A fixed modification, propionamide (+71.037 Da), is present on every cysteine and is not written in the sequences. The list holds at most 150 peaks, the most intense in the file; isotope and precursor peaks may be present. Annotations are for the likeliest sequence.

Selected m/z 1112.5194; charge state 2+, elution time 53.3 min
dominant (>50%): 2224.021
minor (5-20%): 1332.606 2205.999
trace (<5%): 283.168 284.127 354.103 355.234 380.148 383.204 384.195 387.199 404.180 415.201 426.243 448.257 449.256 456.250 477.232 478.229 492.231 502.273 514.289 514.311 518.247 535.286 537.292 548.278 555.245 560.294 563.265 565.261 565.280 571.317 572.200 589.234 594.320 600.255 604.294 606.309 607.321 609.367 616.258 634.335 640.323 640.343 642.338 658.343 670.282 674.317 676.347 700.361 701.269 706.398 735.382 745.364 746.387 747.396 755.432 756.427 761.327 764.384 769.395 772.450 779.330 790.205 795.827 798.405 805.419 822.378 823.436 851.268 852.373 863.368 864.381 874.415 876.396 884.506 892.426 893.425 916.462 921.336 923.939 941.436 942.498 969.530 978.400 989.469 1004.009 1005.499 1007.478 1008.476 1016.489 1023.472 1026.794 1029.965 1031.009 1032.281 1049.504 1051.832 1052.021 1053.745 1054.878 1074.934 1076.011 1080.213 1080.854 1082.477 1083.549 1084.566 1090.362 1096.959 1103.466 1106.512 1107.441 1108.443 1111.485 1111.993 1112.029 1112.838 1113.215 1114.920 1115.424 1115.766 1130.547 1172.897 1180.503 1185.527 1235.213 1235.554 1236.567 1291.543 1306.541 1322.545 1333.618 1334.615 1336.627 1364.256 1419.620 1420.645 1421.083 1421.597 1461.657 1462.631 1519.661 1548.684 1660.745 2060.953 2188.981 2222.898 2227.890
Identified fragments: y4 = 448.257, y5 +S = 535.286, y6 +A = 606.309, y9 +AGA = 805.419, y11 +SD = 1007.478, y14 +GNG = 1235.554, y15 +P = 1332.606, y16 +E = 1461.657, y17 +S = 1548.684, b4 = 492.231, b5 +A = 563.265, b6 +L = 676.347, b8 +SE = 892.426, b9 +P = 989.469, b14 = 1419.620, y5-NH3 = 518.247, y18-H2O 2+ = 822.378, b6-H2O = 658.343, b7-H2O = 745.364, b8-H2O = 874.415, prec = 2224.021, y14 isotope = 1236.567, y15 isotope = 1333.618
Proposed peptide: IGCFALSEPGNGSDAGAASTTAR
Probability correct: 60%
Lower-ranked matches: none

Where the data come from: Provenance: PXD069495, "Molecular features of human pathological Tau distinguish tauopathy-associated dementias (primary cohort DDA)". Material from Homo sapiens was analysed. Sample details: material: cerebral cortex; clinical group: chronic traumatic encephalopathy; extract: sarkosyl-insoluble fraction. The digestion used trypsin. Instrument used: timsTOF Pro.